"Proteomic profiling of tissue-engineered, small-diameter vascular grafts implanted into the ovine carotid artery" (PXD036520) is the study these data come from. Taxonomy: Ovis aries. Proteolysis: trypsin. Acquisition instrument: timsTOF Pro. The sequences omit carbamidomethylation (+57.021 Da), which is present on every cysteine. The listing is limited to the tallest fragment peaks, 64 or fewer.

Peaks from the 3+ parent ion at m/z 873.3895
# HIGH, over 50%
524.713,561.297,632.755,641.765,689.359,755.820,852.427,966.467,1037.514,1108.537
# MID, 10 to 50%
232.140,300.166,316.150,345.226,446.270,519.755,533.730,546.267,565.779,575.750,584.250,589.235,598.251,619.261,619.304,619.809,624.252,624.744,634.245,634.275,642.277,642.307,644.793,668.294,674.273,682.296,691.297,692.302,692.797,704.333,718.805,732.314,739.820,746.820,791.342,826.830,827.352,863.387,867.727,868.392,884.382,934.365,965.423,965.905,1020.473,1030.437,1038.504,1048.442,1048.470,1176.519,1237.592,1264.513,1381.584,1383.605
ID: QMREMEENFSVEAANYQDTIGR - firm
Modifications: none
Molecular formula: C108H168N32O40S2
Error: -2.7 ppm
Intensity explained: 63%
Bonds covered: 14 of 21
Order not fixed by the main ion series: Q1-E7, G21-R22
Explained peaks: y2 232.14 | y3 345.23 | y4 446.27 | y5 561.30 | y6 689.36 | y7 852.43 | y8 966.47 | y9 1037.51 | y10 1108.54 | y11 1237.59 | y11^2 619.30 | b7 934.37 | b8^2 524.71 | b9^2 598.25 | b10^2 641.77 | b11 1381.58 | b11^2 691.30 | b12^2 755.82 | b13^2 791.34 | b16^2 965.42 | y9-NH3 1020.47 | y10-NH3^2 546.27 | b9-H2O^2 589.24 | b10-H2O 1264.51 | b10-H2O^2 632.76 | b11-H2O^2 682.30 | b12-H2O^2 746.82 | parent-NH3^3 867.73 | SVE internal 316.15